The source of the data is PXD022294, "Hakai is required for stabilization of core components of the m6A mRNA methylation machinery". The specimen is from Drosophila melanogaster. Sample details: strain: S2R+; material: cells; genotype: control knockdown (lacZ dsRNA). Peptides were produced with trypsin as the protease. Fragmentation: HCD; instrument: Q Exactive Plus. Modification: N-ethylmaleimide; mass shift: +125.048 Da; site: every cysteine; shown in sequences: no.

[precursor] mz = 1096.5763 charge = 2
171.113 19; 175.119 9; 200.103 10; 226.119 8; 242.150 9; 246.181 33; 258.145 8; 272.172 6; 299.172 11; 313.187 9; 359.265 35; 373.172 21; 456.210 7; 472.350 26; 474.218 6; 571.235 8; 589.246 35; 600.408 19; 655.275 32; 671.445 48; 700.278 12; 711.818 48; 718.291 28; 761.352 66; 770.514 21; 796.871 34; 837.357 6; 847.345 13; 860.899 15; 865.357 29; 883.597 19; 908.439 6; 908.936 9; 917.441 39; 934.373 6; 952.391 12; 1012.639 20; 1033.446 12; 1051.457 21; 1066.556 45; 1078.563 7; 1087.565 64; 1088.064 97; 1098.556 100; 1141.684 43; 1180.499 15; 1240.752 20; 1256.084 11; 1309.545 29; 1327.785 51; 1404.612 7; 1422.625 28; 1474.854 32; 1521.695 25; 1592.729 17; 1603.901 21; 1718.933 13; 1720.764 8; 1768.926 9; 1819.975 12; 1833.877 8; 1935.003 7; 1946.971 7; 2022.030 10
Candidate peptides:
  [Acetyl]-KSDTDEFSVEELVAQLLVK, probability 0.90
Modifications: acetylation on the N-terminus
Calculated mass: 2191.1260 Da
Precursor error: +5.5 ppm
Explained intensity: 86%
Bonds covered: 17 of 18
Protein: Hypoxia up-regulated protein 1 (Grp170, O46067)
Residues whose order the peaks leave open: V18-K19
Assigned peaks: 171.113 (b1+); 200.103 (AQ internal); 242.150 (QL internal); 246.181 (y2+); 258.145 (b2+); 299.172 (VAQ internal); 313.187 (AQL internal); 359.265 (y3+); 373.172 (b3+); 456.210 (b4-H2O+); 472.350 (y4+); 474.218 (b4+); 571.235 (b5-H2O+); 589.246 (b5+); 600.408 (y5+); 655.275 (b11++); 671.445 (y6+); 700.278 (b6-H2O+); 711.818 (b12++); 718.291 (b6+); 761.352 (b13++); 770.514 (y7+); 796.871 (b14++); 847.345 (b7-H2O+); 860.899 (b15++); 865.357 (b7+); 883.597 (y8+); 908.439 (b16-H2O++); 908.936 (b16-NH3++); 917.441 (b16++); 934.373 (b8-H2O+); 952.391 (b8+); 1012.639 (y9+); 1033.446 (b9-H2O+); 1051.457 (b9+); 1087.565 (precursor-H2O++); 1088.064 (precursor-NH3++); 1141.684 (y10+); 1180.499 (b10+); 1240.752 (y11+); 1309.545 (b11+); 1327.785 (y12+); 1404.612 (b12-H2O+); 1422.625 (b12+); 1474.854 (y13+); 1521.695 (b13+); 1592.729 (b14+); 1603.901 (y14+); 1718.933 (y15+); 1819.975 (y16+); 1833.877 (b16+); 1935.003 (y17+); 1946.971 (b17+); 2022.030 (y18+)